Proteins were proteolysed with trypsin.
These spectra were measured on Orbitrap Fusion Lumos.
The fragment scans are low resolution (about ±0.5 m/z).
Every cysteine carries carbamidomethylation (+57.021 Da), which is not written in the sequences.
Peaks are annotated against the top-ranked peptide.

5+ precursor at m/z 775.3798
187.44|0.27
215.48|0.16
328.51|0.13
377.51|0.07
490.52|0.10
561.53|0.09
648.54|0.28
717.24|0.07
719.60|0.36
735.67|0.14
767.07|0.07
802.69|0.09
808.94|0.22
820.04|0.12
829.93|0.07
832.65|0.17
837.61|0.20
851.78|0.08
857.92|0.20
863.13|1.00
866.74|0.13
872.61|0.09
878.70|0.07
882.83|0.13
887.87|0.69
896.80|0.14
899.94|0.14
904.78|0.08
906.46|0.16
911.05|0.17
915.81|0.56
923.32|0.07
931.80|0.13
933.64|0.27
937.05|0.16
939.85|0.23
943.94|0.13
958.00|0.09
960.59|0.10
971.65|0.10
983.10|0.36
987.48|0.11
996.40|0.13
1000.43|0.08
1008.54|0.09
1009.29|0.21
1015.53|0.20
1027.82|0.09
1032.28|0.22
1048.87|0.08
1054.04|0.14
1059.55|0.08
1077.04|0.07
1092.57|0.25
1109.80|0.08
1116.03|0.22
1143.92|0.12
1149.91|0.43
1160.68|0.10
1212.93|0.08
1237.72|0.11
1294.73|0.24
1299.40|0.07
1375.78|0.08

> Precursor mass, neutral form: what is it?
It is 3871.863 Da, since (m/z − 1.00728) × 5 gives that value.

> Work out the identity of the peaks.
1149.91 y32+++
719.60 y7
648.54 y6
933.64 y9
1092.57 y30+++
1294.73 y13
1116.03 y31+++
832.65 y8
906.46 y25+++
1054.04 y29+++
1237.72 y12
490.52 y4
1027.82 b18++
561.53 y5
802.69 y16++
1212.93 y23++ or b22-H2O++
767.07 y15++
377.51 y3

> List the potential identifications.
DVLVTADDVKTYEHPRVDTDATHGSGCTLASAITTR, confident

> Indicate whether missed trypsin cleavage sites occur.
The peptide has 2, after K10 and R16.

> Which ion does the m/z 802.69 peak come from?
Peak m/z 802.69 -> y16++: the last 16 residues (ATHGSGCTLASAITTR), charge 2+.

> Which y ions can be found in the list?
y3, y4, y5, y6, y7, y8, y9, y12, y13, y15, y16, y25, y29, y30, y31 and y32.

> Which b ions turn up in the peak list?
b18.